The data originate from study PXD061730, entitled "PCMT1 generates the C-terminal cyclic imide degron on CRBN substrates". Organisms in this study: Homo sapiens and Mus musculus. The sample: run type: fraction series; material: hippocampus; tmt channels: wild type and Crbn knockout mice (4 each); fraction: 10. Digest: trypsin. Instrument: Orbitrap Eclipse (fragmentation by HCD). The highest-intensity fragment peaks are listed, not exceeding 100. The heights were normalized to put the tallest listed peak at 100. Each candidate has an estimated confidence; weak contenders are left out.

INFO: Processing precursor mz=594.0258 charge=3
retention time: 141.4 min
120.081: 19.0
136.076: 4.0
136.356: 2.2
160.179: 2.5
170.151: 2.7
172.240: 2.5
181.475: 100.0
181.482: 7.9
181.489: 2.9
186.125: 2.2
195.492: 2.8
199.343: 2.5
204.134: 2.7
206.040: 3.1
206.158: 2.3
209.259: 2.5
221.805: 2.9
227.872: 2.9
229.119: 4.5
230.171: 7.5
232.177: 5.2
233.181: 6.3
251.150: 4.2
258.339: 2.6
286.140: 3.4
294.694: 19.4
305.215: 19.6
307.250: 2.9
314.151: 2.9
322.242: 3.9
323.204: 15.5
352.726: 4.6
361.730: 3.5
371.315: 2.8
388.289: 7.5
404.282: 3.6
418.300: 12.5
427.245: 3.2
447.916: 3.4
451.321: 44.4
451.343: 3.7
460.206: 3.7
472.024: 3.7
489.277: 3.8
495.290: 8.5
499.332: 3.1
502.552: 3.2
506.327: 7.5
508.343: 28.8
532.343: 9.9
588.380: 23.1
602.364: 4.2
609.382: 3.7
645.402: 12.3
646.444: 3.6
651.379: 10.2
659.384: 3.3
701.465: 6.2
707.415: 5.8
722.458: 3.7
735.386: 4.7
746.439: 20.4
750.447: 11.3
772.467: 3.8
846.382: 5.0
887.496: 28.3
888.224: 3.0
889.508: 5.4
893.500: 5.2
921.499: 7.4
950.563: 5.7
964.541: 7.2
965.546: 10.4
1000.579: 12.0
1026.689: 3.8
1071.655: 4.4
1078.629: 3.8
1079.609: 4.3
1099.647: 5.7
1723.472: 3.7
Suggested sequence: [TMTpro]-W[Trp->Kynurenin]VGVLSELHK[TMTpro]
Confidence: good
Close rivals: none in contention
Intensity explained: 24% | Cleavages seen: 7 of 9 | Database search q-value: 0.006 | Residues the ladder does not order: V2-G3, L5-S6
Marked peaks:
451.321  y1
588.380  y2
305.215  whole tag
294.694  y2 2+
750.447  b4
651.379  b3
495.290  b1
701.465  y3
950.563  b6
1079.609  b7
722.458  a4